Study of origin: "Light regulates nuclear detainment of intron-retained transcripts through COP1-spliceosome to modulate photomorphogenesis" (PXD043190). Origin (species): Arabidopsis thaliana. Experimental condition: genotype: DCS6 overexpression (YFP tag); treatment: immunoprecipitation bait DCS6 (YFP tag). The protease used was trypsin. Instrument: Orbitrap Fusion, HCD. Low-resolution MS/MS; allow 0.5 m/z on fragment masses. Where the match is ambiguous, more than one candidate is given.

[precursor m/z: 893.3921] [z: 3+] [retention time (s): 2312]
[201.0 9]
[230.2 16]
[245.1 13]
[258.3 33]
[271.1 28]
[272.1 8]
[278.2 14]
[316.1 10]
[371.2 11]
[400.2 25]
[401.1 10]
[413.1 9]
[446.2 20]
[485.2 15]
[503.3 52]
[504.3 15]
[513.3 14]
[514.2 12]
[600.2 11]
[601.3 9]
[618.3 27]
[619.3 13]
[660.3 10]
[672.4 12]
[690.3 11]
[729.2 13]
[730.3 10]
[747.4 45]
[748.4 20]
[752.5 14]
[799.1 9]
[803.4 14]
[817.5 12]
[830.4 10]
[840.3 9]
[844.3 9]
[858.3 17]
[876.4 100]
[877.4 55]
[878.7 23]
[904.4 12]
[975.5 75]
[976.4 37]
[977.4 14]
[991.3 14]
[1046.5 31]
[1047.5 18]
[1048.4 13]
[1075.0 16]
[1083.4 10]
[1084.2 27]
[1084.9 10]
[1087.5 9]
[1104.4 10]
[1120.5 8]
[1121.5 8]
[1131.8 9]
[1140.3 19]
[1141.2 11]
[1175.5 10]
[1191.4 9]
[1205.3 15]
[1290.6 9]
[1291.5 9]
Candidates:
- AAQELSETKEDGEDEAVEEDGPAMK - 99%
Mods: none | Elemental formula: C108H172N28O49S | Monoisotopic mass: 2677.1549 Da | Precursor mass error: -0.1 ppm | Share of listed intensity explained: 58% | Bonds covered: 15 of 24 | Measured neutral mass: 2677.154 Da | Stretches of unproven order: A1-Q3, S6-T8, K9-E10, D11-E13, P22-A23, M24-K25
Peak assignments: 278.2 -> y2; 446.2 -> y4; 503.3 -> y5; 618.3 -> y6; 747.4 -> y7; 876.4 -> y8; 975.5 -> y9; 1046.5 -> y10; 1175.5 -> y11; 1290.6 -> y12; 1083.4 -> y20++; 1140.3 -> y21++; 271.1 -> b3; 400.2 -> b4; 513.3 -> b5; 830.4 -> b8; 1087.5 -> b10; 752.5 -> b14++; 600.2 -> b6 or y6-H2O; 504.3 -> y5 isotope; 619.3 -> y6 isotope; 748.4 -> y7 isotope; 877.4 -> y8 isotope; 976.4 -> y9 isotope; 1047.5 -> y10 isotope